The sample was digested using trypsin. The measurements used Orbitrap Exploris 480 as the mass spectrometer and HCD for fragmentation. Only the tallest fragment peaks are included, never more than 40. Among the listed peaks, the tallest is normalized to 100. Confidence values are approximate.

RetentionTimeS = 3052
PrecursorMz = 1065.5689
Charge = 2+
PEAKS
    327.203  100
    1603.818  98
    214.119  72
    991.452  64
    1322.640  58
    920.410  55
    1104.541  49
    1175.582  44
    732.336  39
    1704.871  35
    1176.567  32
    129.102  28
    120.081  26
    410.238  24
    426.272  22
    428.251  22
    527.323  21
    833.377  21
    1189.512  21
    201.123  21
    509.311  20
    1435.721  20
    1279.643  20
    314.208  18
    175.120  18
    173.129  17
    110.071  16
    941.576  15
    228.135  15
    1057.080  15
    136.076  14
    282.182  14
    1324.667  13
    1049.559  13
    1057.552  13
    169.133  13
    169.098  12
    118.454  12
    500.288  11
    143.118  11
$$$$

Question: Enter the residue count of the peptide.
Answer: 20 amino acid residues.

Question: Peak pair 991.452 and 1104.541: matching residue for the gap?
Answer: The gap equals 113.089 and corresponds to leucine or isoleucine (L/I), which has a residue mass of 113.084.

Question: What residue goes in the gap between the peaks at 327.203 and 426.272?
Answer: A difference of 99.069 is observed; it matches valine (V), residue mass 99.068.

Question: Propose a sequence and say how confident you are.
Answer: {"VNLVTPALFALASTPEEMAR": "99%"}

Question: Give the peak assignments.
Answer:
120.081	imm(F)
169.098	internal PA
173.129	internal VT-CO
175.120	y1
201.123	internal VT
214.119	b2
228.135	internal NL
282.182	internal PAL
314.208	internal LVT
327.203	b3
426.272	b4
428.251	internal NLVT
500.288	internal PALFA
509.311	b5-H2O
527.323	b5
732.336	y6
833.377	y7
920.410	y8
991.452	y9
1104.541	y10
1175.582	y11
1322.640	y12
1435.721	y13
1603.818	y15
1704.871	y16

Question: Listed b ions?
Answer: b2, b3, b4 and b5.

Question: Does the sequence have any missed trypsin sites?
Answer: No.